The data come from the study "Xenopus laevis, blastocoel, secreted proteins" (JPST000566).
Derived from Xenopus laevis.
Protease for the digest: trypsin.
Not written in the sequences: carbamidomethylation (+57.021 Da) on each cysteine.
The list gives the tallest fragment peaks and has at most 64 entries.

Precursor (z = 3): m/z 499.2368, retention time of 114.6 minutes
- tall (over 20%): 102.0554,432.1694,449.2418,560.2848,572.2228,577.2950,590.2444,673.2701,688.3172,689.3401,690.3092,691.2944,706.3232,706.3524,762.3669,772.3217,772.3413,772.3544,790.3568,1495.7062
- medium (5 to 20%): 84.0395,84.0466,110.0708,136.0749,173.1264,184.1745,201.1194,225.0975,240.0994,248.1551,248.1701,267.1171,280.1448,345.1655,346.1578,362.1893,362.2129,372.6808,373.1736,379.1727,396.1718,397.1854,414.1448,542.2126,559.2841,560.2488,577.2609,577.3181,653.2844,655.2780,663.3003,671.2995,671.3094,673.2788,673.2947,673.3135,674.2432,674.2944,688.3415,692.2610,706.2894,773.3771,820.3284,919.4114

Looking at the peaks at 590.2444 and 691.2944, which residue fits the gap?
Gap: 101.0500 | Match: threonine (T) | Residue mass: 101.0477

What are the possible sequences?
YMHSATVEQSNTK
How sure: secure

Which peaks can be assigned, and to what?
248.1551: y2 | 362.2129: y3 | 449.2418: y4 | 577.2950: y5 | 706.3232: y6 | 432.1694: b3 | 590.2444: b5 | 691.2944: b6 | 346.1578: b6^2 | 790.3568: b7 | 919.4114: b8 | 345.1655: y3-17 | 559.2841: y5-18 | 560.2848: y5-17 | 280.1448: y5-18^2 | 688.3172: y6-18 | 689.3401: y6-17 | 414.1448: b3-18 | 572.2228: b5-18 | 673.2788: b6-18 | 772.3413: b7-18 | 267.1171: a2 | 663.3003: a6 | 762.3669: a7 | 1495.7062: precursor | 225.0975: int. HS | 397.1854: int. HSAT | 84.0466: E-18 immonium | 102.0554: E immonium | 110.0708: H immonium | 136.0749: Y immonium